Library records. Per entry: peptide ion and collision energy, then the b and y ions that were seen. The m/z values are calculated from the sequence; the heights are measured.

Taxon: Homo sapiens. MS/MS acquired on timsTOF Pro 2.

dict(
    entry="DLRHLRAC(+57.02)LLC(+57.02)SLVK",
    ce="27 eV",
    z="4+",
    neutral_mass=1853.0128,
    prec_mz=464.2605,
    peaks={246.181: (0.440, "y2"), 359.265: (0.385, "y3"), 385.219: (0.262, "b3"), 396.235: (0.275, "b6(2+)"), 431.754: (0.566, "b7(2+)"), 446.297: (0.647, "y4"), 511.769: (0.673, "b8(2+)"), 522.278: (1.000, "b4"), 568.311: (0.773, "b9(2+)"), 606.328: (0.518, "y5"), 610.336: (0.068, "y10(2+)"), 624.853: (0.424, "b10(2+)"), 704.869: (0.291, "b11(2+)"), 719.412: (0.288, "y6"), 748.385: (0.071, "b12(2+)"), 1022.531: (0.207, "b8"), 1135.615: (0.100, "b9")}
)

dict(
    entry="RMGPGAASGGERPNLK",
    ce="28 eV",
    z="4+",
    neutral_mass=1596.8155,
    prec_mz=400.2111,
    peaks={260.197: (0.624, "y2"), 288.149: (0.321, "b2"), 345.170: (1.000, "b3"), 435.743: (0.542, "y8(2+)"), 442.223: (0.486, "b4"), 471.293: (0.362, "y4"), 479.259: (0.500, "y9(2+)"), 499.245: (0.743, "b5"), 570.282: (0.225, "b6"), 627.333: (0.514, "y13(2+)"), 627.394: (0.546, "y5"), 641.319: (0.280, "b7"), 756.436: (0.404, "y6"), 813.458: (0.307, "y7"), 870.479: (0.697, "y8"), 957.511: (0.427, "y9"), 1028.548: (0.124, "y10")}
)

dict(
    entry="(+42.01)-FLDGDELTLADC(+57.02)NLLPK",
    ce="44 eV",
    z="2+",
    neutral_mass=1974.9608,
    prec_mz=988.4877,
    peaks={244.166: (0.691, "y2"), 357.250: (0.531, "y3"), 470.334: (0.080, "y4"), 584.377: (0.346, "y5"), 590.246: (0.438, "b5"), 719.288: (0.698, "b6"), 744.407: (0.531, "y6"), 832.372: (0.130, "b7"), 859.434: (0.722, "y7"), 930.471: (0.636, "y8"), 933.420: (0.586, "b8"), 1043.555: (0.506, "y9"), 1117.541: (0.376, "b10"), 1144.603: (1.000, "y10"), 1257.687: (0.451, "y11"), 1386.730: (0.574, "y12"), 1392.599: (0.302, "b12"), 1501.757: (0.173, "y13"), 1558.778: (0.340, "y14"), 1619.726: (0.395, "b14")}
)

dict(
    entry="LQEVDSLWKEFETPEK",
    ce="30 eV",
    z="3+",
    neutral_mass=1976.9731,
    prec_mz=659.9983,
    peaks={242.150: (0.391, "b2"), 371.193: (0.441, "b3"), 373.208: (0.136, "y3"), 470.261: (0.498, "b4"), 474.256: (0.290, "y4"), 504.256: (0.488, "y8(2+)"), 653.838: (0.168, "y10(2+)"), 672.320: (0.258, "b6"), 697.354: (0.348, "y11(2+)"), 750.367: (0.323, "y6"), 754.867: (0.875, "y12(2+)"), 804.401: (0.663, "y13(2+)"), 868.923: (1.000, "y14(2+)"), 879.409: (0.215, "y7"), 932.952: (0.190, "y15(2+)"), 1007.504: (0.265, "y8"), 1193.584: (0.154, "y9"), 1605.780: (0.140, "b13")}
)

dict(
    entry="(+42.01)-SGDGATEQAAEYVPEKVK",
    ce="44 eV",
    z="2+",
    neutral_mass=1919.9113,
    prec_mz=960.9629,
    peaks={359.120: (0.720, "b4"), 430.157: (0.871, "b5"), 503.319: (1.000, "y4"), 531.205: (0.818, "b6"), 600.372: (0.985, "y5"), 660.247: (0.614, "b7"), 699.440: (0.394, "y6"), 788.306: (0.576, "b8"), 859.343: (0.674, "b9"), 862.503: (0.651, "y7"), 930.380: (0.568, "b10"), 991.546: (0.402, "y8"), 1059.422: (0.280, "b11"), 1062.583: (0.424, "y9"), 1133.620: (0.606, "y10"), 1222.486: (0.371, "b12"), 1321.554: (0.712, "b13"), 1390.721: (0.439, "y12"), 1491.769: (0.348, "y13")}
)